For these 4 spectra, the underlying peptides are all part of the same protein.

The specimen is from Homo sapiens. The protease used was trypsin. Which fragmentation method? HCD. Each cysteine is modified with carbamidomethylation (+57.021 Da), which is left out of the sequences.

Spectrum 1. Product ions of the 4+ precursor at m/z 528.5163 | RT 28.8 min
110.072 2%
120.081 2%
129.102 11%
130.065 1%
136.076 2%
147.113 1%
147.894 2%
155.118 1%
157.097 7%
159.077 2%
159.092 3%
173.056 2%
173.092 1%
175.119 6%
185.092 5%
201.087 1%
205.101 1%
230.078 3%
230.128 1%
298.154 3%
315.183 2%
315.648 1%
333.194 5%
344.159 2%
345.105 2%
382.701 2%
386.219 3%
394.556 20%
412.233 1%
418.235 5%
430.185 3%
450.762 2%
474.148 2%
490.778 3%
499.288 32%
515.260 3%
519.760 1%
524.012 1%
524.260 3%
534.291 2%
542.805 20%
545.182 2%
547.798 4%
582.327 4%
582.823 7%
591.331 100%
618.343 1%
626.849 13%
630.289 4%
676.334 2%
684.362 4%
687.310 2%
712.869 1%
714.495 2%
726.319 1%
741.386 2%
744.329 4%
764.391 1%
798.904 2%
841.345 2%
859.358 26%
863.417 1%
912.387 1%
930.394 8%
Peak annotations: 175.119 -> y1, 450.762 -> y7^2+, 499.288 -> y8^2+, 333.194 -> y8^3+, 542.805 -> y9^2+, 591.331 -> y10^2+, 394.556 -> y10^3+, 626.849 -> y11^2+, 418.235 -> y11^3+, 684.362 -> y12^2+, 712.869 -> y13^2+, 741.386 -> y14^2+, 798.904 -> y15^2+, 863.417 -> y16^2+, 315.183 -> b2, 386.219 -> b3, 515.260 -> b4, 630.289 -> b5, 315.648 -> b5^2+, 687.310 -> b6, 344.159 -> b6^2+, 744.329 -> b7, 859.358 -> b8, 430.185 -> b8^2+, 930.394 -> b9, 490.778 -> y8-17^2+, 534.291 -> y9-17^2+, 582.327 -> y10-18^2+, 582.823 -> y10-17^2+, 298.154 -> b2-17, 726.319 -> b7-18, 841.345 -> b8-18, 912.387 -> b9-18, 524.012 -> precursor-18^4+, 524.260 -> precursor-17^4+, 157.097 -> internal PS-28, 173.056 -> internal DG, 173.092 -> internal AE-28, 185.092 -> internal PS, 201.087 -> internal AE, 230.078 -> internal DGG, 345.105 -> internal DGGD, 159.092 -> immonium W
Assignment: KWAEDGGDAPSPSKRPWAR [high]

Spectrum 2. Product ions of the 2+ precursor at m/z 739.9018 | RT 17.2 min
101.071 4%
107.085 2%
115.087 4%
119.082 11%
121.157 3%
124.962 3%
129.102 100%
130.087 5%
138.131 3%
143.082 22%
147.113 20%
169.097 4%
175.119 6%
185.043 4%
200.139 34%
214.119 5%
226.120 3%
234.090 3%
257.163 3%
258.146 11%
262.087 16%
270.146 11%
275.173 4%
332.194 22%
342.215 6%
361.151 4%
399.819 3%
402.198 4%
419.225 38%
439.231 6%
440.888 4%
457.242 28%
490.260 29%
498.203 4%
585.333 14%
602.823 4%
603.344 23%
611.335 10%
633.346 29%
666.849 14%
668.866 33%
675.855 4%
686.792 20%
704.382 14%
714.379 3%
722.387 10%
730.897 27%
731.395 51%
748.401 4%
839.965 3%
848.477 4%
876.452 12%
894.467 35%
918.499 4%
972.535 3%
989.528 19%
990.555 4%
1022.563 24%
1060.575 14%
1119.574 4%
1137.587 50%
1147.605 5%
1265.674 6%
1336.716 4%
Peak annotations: 147.113 -> y1, 275.173 -> y2, 332.194 -> y3, 419.225 -> y4, 490.260 -> y5, 603.344 -> y6, 731.395 -> y7, 894.467 -> y8, 1022.563 -> y9, 1137.587 -> y10, 1265.674 -> y11, 633.346 -> y11^2+, 1336.716 -> y12, 668.866 -> y12^2+, 704.382 -> y13^2+, 143.082 -> b2, 214.119 -> b3, 342.215 -> b4, 457.242 -> b5, 585.333 -> b6, 748.401 -> b7, 876.452 -> b8, 989.528 -> b9, 1060.575 -> b10, 1147.605 -> b11, 602.823 -> b12^2+, 666.849 -> b13^2+, 129.102 -> y1-18, 130.087 -> y1-17, 257.163 -> y2-18, 258.146 -> y2-17, 402.198 -> y4-17, 714.379 -> y7-17, 1119.574 -> y10-18, 439.231 -> b5-18, 115.087 -> a2, 730.897 -> precursor-18^2+, 200.139 -> internal AK, 101.071 -> immonium Q
Assignment: AAAKDKYQLASGQK [high]

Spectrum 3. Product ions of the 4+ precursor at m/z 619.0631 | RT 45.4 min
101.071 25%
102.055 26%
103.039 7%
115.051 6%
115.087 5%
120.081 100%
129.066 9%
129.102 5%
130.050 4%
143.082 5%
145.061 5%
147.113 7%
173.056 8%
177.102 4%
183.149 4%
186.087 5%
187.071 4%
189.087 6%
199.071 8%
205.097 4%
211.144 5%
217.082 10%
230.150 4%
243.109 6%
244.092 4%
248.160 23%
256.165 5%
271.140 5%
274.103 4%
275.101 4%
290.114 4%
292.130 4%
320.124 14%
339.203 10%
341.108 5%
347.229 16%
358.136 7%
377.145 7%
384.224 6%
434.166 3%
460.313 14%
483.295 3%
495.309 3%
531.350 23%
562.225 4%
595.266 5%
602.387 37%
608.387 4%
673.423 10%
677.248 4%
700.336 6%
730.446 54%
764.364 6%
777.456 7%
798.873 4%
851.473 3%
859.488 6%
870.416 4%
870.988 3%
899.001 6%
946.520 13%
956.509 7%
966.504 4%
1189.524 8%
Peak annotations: 147.113 -> y1, 248.160 -> y2, 347.229 -> y3, 460.313 -> y4, 531.350 -> y5, 602.387 -> y6, 673.423 -> y7, 730.446 -> y8, 859.488 -> y9, 946.520 -> y10, 777.456 -> y15^2+, 899.001 -> y18^2+, 956.509 -> y19^2+, 173.056 -> b2, 320.124 -> b3, 377.145 -> b4, 434.166 -> b5, 562.225 -> b6, 677.248 -> b7, 1189.524 -> b12, 595.266 -> b12^2+, 700.336 -> b14^2+, 764.364 -> b15^2+, 129.102 -> y1-18, 230.150 -> y2-18, 798.873 -> b16-18^2+, 145.061 -> a2, 292.130 -> a3, 115.051 -> internal GG, 115.087 -> internal AA-28, 129.066 -> internal GA, 143.082 -> internal AA, 177.102 -> internal GF-28, 183.149 -> internal PL-28, 186.087 -> internal GQ, 187.071 -> internal GE, 189.087 -> internal SE-28, 199.071 -> internal SE-18, 205.097 -> internal GF, 211.144 -> internal PL, 217.082 -> internal SE, 243.109 -> internal GGQ, 244.092 -> internal QD, 256.165 -> internal AAL, 271.140 -> internal GAAA, 274.103 -> internal SEG, 339.203 -> internal PLQ, 358.136 -> internal GGQD, 101.071 -> immonium Q, 102.055 -> immonium E, 120.081 -> immonium F
Assignment: DGFGGQDGGELRPLQSEGAAALVTK [high]

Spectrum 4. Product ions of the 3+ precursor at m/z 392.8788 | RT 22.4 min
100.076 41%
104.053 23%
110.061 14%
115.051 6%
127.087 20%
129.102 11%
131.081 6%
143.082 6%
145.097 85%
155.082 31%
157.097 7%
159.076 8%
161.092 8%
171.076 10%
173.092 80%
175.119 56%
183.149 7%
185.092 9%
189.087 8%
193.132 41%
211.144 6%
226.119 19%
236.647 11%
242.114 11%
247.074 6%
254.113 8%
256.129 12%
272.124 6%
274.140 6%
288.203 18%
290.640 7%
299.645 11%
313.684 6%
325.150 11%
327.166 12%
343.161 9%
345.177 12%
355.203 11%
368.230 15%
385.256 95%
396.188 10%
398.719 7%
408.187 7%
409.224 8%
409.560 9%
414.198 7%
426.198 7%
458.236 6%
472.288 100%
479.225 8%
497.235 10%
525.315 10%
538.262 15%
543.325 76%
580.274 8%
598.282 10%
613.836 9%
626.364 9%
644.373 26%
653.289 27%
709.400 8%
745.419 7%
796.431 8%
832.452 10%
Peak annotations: 175.119 -> y1, 288.203 -> y2, 385.256 -> y3, 193.132 -> y3^2+, 472.288 -> y4, 236.647 -> y4^2+, 543.325 -> y5, 644.373 -> y6, 745.419 -> y7, 832.452 -> y8, 173.092 -> b2, 345.177 -> b4, 368.230 -> y3-17, 525.315 -> y5-18, 626.364 -> y6-18, 313.684 -> y6-18^2+, 155.082 -> b2-18, 226.119 -> b3-18, 327.166 -> b4-18, 414.198 -> b5-18, 145.097 -> a2, 131.081 -> internal AS-28, 157.097 -> internal SP-28, 159.076 -> internal AS, 161.092 -> internal TS-28, 171.076 -> internal TS-18, 183.149 -> internal PL-28, 185.092 -> internal SP, 189.087 -> internal TS, 211.144 -> internal PL, 256.129 -> internal ASP, 274.140 -> internal TAT
Assignment: ATATSTTASPLR [high]

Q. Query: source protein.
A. Prolyl hydroxylase EGLN2 (EGLN2, Q96KS0).

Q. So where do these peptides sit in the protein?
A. ATATSTTASPLR (66-77), DGFGGQDGGELRPLQSEGAAALVTK (78-102), KWAEDGGDAPSPSKRPWAR (120-138), AAAKDKYQLASGQK (381-394).

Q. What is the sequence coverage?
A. Coverage by residue: 70 of 407 (17%).